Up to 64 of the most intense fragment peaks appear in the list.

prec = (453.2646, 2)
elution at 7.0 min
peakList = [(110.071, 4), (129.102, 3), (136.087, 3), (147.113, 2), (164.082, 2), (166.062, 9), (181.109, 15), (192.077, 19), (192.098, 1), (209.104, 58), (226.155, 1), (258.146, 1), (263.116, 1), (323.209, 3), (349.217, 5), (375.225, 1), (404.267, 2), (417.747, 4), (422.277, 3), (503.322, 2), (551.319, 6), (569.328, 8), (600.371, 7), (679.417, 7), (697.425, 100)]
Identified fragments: y6 697.425; b2 209.104; a2 181.109; y5 600.371; y6-H2O 679.417; int(PPKVE) 551.319; y6 2+ 349.217; y7 2+ 417.747; imm H 110.071; int(PPK) 323.209; int(PPKV) 422.277; y1-H2O 129.102; y1 147.113; y4 503.322; y3 375.225; int(PK) 226.155; y2-H2O 258.146
Match: AHPPKVEK [secure]
Mods: none; Monoisotopic mass: 904.5131 Da; Bond coverage: 6 of 7; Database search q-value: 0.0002; From protein: Large ribosomal subunit protein uL4 (rpl4, P60846); Position in protein: 90-97; Organism: Methanococcus maripaludis; Residues the ladder does not order: V6-E7

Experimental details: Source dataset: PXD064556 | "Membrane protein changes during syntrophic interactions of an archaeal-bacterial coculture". Organisms in this study: Nitratidesulfovibrio vulgaris str. Hildenborough and Methanococcus maripaludis S2. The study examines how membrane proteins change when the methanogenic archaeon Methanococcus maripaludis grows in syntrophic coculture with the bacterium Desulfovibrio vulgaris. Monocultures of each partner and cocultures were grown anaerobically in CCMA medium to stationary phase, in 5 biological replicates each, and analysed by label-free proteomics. Recorded for this sample: treatment: monoculture; material: whole cells; medium: CCMA medium, anaerobic, 37 °C; time: stationary phase. Digest: trypsin. MS/MS on Orbitrap Exploris 480, fragmentation by HCD.